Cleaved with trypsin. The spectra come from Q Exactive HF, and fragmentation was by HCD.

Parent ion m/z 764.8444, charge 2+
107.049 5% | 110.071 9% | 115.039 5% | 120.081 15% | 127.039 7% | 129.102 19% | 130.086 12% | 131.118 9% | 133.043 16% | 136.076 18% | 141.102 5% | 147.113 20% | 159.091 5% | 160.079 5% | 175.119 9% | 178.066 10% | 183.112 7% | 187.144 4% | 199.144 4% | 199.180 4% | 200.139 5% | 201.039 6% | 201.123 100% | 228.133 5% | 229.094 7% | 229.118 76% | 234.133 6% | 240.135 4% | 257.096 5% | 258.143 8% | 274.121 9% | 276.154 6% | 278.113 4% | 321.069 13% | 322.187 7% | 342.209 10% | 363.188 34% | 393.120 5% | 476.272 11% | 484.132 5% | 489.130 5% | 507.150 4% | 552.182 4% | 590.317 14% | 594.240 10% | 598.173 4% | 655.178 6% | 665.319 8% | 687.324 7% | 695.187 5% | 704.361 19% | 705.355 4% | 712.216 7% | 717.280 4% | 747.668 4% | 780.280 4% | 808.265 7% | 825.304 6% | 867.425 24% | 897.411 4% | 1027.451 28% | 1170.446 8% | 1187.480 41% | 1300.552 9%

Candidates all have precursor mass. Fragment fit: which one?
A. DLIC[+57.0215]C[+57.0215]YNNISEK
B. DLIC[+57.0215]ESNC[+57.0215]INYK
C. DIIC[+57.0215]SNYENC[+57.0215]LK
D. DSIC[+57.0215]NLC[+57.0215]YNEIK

Option: A; peptide: DLIC[+57.0215]C[+57.0215]YNNISEK.

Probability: 99%
Ion assignments:
a(2): 201.12
b(2): 229.12
y(9): 1187.48
y(3): 363.19
y(8): 1027.45
y(7): 867.43
y(1): 147.11
y(1)-H2O: 129.10
y(6): 704.36
immonium Y: 136.08
immonium C(cam): 133.04
y(5): 590.32
int C[+57.0215]C[+57.0215]: 321.07
y(1)-NH3: 130.09
y(4): 476.27
b(3): 342.21
y(9)++: 594.24
y(10): 1300.55
int IC[+57.0215]: 274.12
y(9)-NH3: 1170.45
y(2)-H2O: 258.14
int NN: 229.09
y(6)-NH3: 687.32
y(2): 276.15
int C[+57.0215]C[+57.0215]Y: 484.13
int NI-CO: 200.14
int NI: 228.13
int YN: 278.11
int C[+57.0215]C[+57.0215]YN: 598.17